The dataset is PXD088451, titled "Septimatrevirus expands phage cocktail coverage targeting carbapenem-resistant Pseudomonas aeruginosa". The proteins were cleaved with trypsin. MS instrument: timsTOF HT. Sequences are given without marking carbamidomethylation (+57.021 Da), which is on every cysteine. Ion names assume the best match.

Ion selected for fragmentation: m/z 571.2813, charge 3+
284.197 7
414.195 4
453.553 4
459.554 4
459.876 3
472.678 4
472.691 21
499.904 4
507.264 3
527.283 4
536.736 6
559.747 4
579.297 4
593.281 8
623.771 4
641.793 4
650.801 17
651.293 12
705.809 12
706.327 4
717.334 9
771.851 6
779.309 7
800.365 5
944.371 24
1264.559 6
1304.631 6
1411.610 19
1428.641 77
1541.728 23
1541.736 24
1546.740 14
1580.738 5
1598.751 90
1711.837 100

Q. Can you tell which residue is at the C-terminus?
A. Residue: phenylalanine (F).

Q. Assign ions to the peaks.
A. b3 at 284.197; y8²⁺ at 472.691; b5 at 527.283; y9²⁺ at 536.736; y10²⁺ at 593.281; y11-H2O²⁺ at 641.793; y11²⁺ at 650.801; y12-H2O²⁺ at 705.809; y8 at 944.371; y12-NH3 at 1411.610; y12 at 1428.641; y13 at 1541.728; b14 at 1546.740; y14-H2O at 1580.738; y14 at 1598.751; precursor at 1711.837

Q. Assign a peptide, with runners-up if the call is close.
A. LGIQDLKPDNADHEF
How sure: 99%

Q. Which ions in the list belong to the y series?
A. y8, y9, y10, y11, y12, y13 and y14.

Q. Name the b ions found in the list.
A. b3, b5 and b14.

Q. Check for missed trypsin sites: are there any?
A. Zero.

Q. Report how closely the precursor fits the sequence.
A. Compared with the calculated m/z (571.2810), the error amounts to +0.4 ppm.